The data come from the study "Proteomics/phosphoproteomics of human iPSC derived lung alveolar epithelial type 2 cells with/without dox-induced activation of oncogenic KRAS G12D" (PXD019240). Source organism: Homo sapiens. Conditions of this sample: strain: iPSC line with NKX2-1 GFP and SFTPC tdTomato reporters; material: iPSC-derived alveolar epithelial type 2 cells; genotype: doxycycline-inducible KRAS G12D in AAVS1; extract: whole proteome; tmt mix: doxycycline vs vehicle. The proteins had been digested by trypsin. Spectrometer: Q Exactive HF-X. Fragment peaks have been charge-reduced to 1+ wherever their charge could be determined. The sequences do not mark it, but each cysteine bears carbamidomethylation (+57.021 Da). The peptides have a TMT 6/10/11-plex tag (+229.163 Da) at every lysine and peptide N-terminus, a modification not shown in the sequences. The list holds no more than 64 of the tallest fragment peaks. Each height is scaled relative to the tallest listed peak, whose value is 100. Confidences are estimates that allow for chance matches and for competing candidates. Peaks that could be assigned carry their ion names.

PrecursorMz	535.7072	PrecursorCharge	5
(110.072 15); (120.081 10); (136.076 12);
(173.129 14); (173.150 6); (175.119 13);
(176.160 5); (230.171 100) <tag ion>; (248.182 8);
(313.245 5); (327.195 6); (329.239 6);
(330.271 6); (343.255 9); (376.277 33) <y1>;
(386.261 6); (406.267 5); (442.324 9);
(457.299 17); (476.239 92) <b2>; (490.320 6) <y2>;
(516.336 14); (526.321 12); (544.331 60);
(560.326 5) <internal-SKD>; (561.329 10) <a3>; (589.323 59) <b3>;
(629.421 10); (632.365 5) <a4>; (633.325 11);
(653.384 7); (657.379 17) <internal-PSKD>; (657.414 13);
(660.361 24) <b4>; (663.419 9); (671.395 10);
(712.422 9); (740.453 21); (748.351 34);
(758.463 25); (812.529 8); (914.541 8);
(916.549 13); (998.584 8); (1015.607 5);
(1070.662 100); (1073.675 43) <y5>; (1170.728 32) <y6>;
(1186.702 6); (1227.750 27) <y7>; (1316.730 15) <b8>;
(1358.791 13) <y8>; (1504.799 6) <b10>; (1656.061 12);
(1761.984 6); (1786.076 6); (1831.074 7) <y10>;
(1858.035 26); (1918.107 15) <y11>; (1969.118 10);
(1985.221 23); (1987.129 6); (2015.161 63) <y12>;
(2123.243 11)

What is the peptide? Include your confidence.
MDLAPSKDMGPPKENK
Assignment confidence: almost certain
Runners-up: none

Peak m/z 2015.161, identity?
The signal at m/z 2015.161 corresponds to y12, namely the last 12 residues (PSKDMGPPKENK), charge 1+.